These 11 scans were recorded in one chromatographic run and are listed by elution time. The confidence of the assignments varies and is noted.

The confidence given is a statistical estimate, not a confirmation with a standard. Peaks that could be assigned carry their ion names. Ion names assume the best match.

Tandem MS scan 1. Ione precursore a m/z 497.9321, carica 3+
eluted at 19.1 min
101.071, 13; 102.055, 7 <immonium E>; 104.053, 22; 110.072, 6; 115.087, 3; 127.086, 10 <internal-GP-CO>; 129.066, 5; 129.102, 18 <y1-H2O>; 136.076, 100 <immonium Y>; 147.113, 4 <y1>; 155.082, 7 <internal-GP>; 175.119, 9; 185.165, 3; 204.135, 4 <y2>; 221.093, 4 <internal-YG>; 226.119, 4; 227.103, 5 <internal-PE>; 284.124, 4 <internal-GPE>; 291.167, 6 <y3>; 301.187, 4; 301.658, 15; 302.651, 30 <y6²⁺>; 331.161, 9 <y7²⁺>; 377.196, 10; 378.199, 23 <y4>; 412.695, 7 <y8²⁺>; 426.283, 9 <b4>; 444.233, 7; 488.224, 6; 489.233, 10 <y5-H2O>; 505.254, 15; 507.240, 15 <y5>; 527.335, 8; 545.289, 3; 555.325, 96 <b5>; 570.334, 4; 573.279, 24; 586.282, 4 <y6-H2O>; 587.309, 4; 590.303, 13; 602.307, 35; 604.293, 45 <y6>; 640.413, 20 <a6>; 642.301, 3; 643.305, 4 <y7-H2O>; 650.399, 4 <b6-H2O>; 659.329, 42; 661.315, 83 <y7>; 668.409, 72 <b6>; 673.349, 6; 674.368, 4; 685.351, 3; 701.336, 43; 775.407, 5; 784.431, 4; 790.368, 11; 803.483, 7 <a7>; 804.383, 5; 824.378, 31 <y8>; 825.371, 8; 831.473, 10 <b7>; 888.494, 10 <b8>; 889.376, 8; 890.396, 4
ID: GRIVEIYGPESSGK [99%]
Cleavages seen: 10 of 13
Organism: Akkermansia muciniphila
Stretches of unproven order: G1-V4
Likely co-fragmented peptide: RWTEQMGPQMAR (3+), giving y1 175.119, y3 377.196, b3 444.233, y4 505.254, b4 573.279, y5 602.307, y6 659.329, b5 701.336, y7 790.368

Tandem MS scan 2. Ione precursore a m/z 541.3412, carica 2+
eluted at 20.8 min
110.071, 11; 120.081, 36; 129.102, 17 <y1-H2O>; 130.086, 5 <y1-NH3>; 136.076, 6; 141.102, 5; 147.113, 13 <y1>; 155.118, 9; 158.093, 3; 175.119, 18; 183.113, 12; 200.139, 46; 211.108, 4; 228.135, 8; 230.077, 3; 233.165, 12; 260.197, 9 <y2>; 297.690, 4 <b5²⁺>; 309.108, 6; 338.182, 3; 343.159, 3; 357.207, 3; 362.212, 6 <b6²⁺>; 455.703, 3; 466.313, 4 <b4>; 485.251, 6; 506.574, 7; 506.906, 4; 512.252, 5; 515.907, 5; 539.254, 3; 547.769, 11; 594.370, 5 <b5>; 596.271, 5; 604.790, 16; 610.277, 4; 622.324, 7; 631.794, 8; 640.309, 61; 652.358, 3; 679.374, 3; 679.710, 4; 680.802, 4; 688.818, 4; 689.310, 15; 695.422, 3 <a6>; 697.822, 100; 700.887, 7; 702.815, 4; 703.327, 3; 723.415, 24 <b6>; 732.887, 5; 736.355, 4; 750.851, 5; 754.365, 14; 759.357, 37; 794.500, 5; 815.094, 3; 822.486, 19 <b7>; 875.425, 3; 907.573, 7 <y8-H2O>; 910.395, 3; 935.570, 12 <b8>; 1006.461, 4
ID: RLPVQEVLK [99%]
Cleavages seen: 5 of 8
Organism: Akkermansia muciniphila
Stretches of unproven order: R1-V4

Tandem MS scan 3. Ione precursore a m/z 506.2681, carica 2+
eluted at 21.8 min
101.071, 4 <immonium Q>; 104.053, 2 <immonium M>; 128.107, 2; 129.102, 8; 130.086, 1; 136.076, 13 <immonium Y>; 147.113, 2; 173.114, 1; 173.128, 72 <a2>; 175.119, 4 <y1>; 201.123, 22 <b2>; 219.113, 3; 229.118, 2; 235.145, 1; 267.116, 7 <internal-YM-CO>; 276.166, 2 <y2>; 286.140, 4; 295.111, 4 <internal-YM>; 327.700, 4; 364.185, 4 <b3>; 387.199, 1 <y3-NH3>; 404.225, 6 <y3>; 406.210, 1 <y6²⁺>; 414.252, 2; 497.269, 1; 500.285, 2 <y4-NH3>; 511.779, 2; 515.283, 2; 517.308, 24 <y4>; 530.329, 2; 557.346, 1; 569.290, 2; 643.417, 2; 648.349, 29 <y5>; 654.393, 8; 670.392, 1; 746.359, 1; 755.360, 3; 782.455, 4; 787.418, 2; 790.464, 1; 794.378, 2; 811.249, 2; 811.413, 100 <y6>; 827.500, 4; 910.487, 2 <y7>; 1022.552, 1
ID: TVYMLQTR [99%]
Cleavages seen: 7 of 7
Organism: Akkermansia muciniphila
Stretches of unproven order: none

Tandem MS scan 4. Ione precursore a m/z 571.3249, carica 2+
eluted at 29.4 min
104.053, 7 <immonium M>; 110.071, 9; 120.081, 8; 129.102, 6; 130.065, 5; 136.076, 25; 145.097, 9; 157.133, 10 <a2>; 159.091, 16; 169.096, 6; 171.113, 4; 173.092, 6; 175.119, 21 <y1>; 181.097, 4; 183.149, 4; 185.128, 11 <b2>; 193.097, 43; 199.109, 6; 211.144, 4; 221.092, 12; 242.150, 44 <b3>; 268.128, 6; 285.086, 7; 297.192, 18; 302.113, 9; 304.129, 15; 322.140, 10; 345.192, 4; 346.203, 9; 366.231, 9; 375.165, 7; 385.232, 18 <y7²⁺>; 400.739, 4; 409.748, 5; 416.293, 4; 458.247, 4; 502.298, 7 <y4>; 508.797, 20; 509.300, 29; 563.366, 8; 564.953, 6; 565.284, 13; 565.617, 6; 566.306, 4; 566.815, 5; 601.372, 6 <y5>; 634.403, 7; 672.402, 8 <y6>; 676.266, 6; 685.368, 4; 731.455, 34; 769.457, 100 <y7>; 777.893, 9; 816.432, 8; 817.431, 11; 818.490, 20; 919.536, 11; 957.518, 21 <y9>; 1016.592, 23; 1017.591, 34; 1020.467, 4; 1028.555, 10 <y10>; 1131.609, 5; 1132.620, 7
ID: LAGMPAVIVDR [99%]
Cleavages seen: 8 of 10
Organism: Akkermansia muciniphila
Stretches of unproven order: I8-D10

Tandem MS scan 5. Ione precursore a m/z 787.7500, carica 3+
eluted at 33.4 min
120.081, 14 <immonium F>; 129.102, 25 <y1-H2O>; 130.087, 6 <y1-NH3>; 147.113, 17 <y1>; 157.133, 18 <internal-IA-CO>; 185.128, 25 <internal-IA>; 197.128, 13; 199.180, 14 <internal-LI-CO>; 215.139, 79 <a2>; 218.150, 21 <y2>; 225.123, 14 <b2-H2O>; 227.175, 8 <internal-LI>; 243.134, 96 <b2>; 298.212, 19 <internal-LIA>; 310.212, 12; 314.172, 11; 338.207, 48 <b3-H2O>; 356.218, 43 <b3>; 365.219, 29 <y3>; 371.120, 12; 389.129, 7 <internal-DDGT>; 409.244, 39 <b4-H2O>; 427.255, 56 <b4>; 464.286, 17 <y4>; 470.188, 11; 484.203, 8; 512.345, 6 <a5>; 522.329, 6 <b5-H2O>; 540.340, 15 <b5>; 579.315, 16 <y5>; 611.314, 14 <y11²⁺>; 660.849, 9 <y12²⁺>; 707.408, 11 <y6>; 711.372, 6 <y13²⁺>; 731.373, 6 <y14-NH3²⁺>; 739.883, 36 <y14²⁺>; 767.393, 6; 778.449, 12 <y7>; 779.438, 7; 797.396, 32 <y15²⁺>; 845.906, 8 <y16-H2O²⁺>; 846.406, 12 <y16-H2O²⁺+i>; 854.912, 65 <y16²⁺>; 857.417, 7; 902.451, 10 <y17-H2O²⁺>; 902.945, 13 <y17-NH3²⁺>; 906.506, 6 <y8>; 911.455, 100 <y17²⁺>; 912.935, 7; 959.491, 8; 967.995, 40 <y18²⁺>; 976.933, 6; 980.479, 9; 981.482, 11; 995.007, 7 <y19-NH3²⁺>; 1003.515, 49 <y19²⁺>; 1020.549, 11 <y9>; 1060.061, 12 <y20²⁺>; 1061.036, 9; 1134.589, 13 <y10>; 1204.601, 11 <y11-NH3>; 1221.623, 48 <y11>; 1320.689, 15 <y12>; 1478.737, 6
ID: ELIAIIDDGTVSNNQAKDVFAK [99%]
Cleavages seen: 20 of 21
Organism: Akkermansia muciniphila
Stretches of unproven order: E1-L2

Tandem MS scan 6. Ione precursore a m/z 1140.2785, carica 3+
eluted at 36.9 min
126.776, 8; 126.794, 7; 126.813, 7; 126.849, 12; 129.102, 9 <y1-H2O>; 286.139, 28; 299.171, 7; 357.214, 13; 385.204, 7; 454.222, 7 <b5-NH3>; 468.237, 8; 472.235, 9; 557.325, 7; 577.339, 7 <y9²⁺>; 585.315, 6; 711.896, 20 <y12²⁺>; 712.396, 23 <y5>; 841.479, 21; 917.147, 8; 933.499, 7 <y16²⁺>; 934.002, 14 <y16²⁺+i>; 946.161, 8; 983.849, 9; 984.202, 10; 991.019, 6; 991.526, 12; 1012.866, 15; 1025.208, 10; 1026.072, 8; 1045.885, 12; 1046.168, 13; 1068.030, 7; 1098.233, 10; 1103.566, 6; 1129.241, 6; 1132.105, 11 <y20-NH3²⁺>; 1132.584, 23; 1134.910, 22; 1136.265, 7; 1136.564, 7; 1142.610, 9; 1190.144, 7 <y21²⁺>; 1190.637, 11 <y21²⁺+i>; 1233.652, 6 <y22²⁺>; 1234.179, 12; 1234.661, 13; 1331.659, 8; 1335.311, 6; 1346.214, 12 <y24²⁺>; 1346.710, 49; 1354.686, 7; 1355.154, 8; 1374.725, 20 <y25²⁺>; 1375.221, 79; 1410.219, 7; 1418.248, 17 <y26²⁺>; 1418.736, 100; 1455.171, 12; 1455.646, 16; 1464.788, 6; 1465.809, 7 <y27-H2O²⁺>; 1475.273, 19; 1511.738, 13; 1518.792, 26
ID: LGNVSLSGPQSVTEALSEKVPGDRITAVFYRK [90%]
Cleavages seen: 9 of 31
Organism: Akkermansia muciniphila
Stretches of unproven order: L1-L6, P9-Q10, V12-L16, S17-V20, P21-D23, R24-A27, V28-K32

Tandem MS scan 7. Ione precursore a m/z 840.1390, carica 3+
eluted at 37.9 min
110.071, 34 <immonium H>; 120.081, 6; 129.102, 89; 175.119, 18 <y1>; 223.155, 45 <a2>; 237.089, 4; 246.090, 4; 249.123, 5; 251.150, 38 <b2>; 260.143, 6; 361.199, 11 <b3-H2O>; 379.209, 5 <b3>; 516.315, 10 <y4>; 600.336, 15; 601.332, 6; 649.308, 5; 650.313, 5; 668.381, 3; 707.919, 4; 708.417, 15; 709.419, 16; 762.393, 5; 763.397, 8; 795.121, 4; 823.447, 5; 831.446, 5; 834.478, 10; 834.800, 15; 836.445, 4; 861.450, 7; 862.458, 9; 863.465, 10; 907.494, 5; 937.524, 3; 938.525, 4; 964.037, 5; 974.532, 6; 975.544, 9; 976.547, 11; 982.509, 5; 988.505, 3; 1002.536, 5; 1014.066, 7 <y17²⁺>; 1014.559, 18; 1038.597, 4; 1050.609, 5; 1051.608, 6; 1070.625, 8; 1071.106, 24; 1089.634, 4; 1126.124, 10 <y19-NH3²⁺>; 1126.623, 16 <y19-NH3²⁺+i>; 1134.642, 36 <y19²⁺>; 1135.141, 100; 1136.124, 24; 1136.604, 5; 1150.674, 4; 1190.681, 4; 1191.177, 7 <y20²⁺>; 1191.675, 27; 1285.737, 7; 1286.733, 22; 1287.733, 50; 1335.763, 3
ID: HIQLTLSRPKLEQLTEDLLDR [90%]
Cleavages seen: 6 of 20
Organism: Akkermansia muciniphila
Stretches of unproven order: T5-D17, L18-D20

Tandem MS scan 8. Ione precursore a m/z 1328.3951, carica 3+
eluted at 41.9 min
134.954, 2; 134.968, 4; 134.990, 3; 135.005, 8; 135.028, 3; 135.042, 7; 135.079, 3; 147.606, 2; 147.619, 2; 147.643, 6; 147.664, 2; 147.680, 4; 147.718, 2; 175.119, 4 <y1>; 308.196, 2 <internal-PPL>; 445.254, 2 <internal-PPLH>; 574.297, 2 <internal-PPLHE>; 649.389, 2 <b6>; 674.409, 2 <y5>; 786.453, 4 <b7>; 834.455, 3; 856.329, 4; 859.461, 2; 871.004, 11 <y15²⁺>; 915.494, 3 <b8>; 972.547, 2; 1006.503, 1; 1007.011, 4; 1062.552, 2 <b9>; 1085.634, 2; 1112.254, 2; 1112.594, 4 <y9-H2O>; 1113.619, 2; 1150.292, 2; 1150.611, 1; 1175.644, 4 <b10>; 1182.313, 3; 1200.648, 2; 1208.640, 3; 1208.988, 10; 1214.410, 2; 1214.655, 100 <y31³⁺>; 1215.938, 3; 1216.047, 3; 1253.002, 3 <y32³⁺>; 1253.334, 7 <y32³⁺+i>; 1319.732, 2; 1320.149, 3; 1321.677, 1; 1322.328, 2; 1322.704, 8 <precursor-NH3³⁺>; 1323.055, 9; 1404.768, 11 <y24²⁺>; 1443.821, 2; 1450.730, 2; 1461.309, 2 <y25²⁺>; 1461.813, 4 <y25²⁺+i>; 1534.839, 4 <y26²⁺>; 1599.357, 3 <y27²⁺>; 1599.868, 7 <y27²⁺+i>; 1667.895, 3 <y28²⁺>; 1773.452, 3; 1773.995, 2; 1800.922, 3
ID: LLDPPLHEFLPQTKEQQLDLAQKIGMPVEVIMRR [60%]; else other [40%]

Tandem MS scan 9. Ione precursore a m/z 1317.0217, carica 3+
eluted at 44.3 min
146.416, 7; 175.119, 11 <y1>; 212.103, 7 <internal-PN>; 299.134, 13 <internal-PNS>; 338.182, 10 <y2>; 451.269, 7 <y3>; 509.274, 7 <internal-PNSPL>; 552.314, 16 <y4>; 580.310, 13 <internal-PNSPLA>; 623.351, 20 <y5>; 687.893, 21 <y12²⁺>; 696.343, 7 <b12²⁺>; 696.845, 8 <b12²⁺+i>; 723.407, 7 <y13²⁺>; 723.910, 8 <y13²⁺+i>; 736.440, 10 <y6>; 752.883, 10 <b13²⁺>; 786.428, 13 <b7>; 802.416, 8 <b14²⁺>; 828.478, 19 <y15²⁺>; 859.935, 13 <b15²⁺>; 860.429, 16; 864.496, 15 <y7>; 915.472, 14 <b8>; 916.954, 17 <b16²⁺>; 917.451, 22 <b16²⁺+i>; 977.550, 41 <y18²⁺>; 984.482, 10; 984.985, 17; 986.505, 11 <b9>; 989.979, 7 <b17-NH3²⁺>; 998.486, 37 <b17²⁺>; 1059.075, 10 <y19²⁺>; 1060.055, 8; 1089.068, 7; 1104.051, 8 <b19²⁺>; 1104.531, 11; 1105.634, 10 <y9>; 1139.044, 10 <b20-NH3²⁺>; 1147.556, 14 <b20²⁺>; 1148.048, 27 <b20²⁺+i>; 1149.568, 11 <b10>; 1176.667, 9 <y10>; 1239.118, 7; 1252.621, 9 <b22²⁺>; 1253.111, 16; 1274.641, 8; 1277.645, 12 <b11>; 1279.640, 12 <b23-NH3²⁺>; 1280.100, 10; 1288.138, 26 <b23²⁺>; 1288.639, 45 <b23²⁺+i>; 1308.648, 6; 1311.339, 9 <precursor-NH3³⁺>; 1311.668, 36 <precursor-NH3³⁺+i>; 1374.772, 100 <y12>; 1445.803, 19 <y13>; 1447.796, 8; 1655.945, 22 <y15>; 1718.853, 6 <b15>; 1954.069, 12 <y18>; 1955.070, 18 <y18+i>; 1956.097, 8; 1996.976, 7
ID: GRMKEAIEAYQNLVDNYPNSPLAPTAQLQIATLYR [99%]
Cleavages seen: 24 of 34
Organism: Akkermansia muciniphila
Stretches of unproven order: G1-I7, P18-N19, P21-L22, P24-T25, Q27-L28

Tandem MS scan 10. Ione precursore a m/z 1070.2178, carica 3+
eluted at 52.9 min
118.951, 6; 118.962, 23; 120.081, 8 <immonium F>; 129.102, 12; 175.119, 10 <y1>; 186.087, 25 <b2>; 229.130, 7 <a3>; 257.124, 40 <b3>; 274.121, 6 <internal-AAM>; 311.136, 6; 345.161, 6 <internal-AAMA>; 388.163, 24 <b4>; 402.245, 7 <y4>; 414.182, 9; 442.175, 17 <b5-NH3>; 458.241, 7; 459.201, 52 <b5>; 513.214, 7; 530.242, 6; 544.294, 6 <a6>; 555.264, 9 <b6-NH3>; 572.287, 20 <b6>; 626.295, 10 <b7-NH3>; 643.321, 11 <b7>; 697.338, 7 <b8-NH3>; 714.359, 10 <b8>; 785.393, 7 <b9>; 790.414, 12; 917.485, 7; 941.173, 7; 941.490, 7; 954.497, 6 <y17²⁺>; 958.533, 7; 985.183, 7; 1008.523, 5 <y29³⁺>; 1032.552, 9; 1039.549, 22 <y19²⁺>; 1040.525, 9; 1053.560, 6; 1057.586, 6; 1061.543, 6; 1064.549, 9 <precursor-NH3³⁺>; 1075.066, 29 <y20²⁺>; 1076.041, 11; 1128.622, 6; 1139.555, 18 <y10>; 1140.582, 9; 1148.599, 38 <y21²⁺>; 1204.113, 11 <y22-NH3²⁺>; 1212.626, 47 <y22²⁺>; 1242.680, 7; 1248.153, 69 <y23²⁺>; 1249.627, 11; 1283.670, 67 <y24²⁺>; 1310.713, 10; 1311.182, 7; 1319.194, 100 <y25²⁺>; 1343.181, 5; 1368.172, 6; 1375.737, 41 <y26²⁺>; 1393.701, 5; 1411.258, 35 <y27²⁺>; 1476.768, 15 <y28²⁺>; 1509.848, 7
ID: NAAMAIAAAQFAGLNVKQLADSMSRFEGVAR [99%]
Cleavages seen: 15 of 30
Organism: Akkermansia muciniphila
Stretches of unproven order: N1-A2, G13-L14, N15-D21, S22-E27, G28-A30

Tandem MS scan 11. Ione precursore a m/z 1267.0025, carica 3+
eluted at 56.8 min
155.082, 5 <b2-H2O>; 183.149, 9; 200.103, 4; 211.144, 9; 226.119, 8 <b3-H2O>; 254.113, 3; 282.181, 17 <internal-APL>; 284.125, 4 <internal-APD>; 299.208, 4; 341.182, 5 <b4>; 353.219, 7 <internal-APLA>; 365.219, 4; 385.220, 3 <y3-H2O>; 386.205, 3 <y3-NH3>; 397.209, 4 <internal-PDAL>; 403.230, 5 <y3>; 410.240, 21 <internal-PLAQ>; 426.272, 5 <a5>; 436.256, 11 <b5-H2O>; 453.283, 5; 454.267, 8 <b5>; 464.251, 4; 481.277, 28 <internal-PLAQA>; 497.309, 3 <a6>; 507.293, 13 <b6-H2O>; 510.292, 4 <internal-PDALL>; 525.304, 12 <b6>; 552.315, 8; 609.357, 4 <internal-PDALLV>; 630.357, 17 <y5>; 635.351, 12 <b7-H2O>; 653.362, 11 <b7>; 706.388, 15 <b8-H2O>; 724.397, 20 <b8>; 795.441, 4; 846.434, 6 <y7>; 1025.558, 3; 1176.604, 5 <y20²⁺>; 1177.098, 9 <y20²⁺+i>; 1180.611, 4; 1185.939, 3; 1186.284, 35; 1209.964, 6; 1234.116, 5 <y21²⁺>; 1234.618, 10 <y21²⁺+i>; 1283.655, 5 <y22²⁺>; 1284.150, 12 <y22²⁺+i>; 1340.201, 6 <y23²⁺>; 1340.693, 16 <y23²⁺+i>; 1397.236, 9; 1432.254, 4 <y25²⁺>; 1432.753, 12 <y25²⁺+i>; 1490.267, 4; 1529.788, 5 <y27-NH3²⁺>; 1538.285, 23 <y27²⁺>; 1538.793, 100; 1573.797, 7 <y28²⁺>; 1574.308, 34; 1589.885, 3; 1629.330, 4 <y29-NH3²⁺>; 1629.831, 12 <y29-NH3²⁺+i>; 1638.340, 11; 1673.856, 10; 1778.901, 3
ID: ATAPLAQAPDALLVDTSDMTIDQVVRFITDNIQQK [90%]
Cleavages seen: 13 of 34
Organism: Akkermansia muciniphila
Stretches of unproven order: A1-P4, P9-D10, A11-L12, T16-I28, T29-D30, N31-I32, Q33-K35

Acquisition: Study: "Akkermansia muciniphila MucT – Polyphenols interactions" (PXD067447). Source organism: Akkermansia muciniphila ATCC BAA-835. Conditions of this sample: strain: MucT (ATCC BAA-835); material: cells; medium: basal medium; treatment: vehicle control; time: 21 h. Enzyme used for proteolysis: trypsin. Fragmentation by HCD; spectra measured on Orbitrap Exploris 480.